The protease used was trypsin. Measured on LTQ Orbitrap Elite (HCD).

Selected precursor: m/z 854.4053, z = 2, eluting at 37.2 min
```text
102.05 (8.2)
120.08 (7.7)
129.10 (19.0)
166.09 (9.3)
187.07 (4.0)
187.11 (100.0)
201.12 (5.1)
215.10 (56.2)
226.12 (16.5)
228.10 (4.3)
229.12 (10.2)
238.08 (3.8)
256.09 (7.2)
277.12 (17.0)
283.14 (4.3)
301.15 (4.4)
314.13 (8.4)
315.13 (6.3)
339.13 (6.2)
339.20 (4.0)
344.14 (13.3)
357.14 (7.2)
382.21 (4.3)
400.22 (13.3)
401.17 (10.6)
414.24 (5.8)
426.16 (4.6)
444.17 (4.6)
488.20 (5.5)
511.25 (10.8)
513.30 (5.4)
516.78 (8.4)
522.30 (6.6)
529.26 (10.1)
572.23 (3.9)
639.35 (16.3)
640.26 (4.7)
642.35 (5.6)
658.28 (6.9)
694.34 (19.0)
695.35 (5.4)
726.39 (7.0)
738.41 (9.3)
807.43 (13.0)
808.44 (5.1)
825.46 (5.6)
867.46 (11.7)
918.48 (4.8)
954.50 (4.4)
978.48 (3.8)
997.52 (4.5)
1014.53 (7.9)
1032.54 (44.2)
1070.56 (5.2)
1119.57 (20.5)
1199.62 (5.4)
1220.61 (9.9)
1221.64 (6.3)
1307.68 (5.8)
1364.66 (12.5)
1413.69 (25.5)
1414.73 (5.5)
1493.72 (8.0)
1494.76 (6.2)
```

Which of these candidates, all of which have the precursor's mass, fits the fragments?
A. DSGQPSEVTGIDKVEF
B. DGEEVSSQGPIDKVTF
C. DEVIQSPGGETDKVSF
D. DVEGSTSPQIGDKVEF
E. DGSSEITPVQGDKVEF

Choose D, DVEGSTSPQIGDKVEF.

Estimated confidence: very strong
Ion assignments: 166.09 -> y1, 522.30 -> y4, 694.34 -> y6, 807.43 -> y7, 1032.54 -> y9, 516.78 -> y9 2+, 1119.57 -> y10, 1220.61 -> y11, 1364.66 -> y13, 1493.72 -> y14, 215.10 -> b2, 344.14 -> b3, 401.17 -> b4, 488.20 -> b5, 1413.69 -> b14, 277.12 -> y2-H2O, 1014.53 -> y9-H2O, 658.28 -> b7-H2O, 187.11 -> a2, 187.07 -> int(EG), 201.12 -> int(VE-CO), 226.12 -> int(PQ), 229.12 -> int(VE), 301.15 -> int(GDK), 339.20 -> int(PQI), 400.22 -> int(GDKV), 414.24 -> int(IGDK), 511.25 -> int(PQIGD), 639.35 -> int(PQIGDK), 102.05 -> Imm-E, 120.08 -> Imm-F